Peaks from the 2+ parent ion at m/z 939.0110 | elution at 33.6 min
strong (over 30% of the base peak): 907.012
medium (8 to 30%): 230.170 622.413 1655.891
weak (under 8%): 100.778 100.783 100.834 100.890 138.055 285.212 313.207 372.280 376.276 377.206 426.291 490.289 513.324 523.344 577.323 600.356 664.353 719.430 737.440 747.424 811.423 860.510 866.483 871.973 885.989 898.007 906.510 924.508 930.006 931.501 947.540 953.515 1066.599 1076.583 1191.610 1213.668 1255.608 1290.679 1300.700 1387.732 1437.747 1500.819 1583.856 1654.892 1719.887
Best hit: (tmt)-M(ox)LSSFLSEDVFK(tmt) 99%
Mods: a TMT 6/10/11-plex tag on the N-terminus, oxidation on M1 and a TMT 6/10/11-plex tag on K12
Monoisotopic mass: 1876.0058 Da
Mass error: +0.9 ppm
Share of listed intensity explained: 82%
Backbone bonds with an ion: 11 of 11
Protein: Aminopeptidase N (ANPEP, P15144)
Species: Homo sapiens
Order not shown by the fragments: none
Fragment assignments: 376.276 -> y1, 523.344 -> y2, 622.413 -> y3, 737.440 -> y4, 866.483 -> y5, 953.515 -> y6, 1066.599 -> y7, 1213.668 -> y8, 1300.700 -> y9, 1387.732 -> y10, 1500.819 -> y11, 377.206 -> b1, 490.289 -> b2, 577.323 -> b3, 664.353 -> b4, 811.423 -> b5, 924.508 -> b6, 1255.608 -> b9, 719.430 -> y4-18, 426.291 -> b2-64, 513.324 -> b3-64, 600.356 -> b4-64, 747.424 -> b5-64, 860.510 -> b6-64, 947.540 -> b7-64, 1076.583 -> b8-64, 1191.610 -> b9-64, 1290.679 -> b10-64, 1437.747 -> b11-64, 907.012 -> prec-64^2+, 930.006 -> prec-18^2+, 230.170 -> cleaved tag

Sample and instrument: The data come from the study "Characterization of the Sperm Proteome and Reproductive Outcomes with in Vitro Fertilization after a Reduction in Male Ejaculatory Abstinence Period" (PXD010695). Material from Homo sapiens was analysed. The proteins underwent trypsin digestion. Fragmentation was carried out by HCD, with Orbitrap Fusion as the instrument.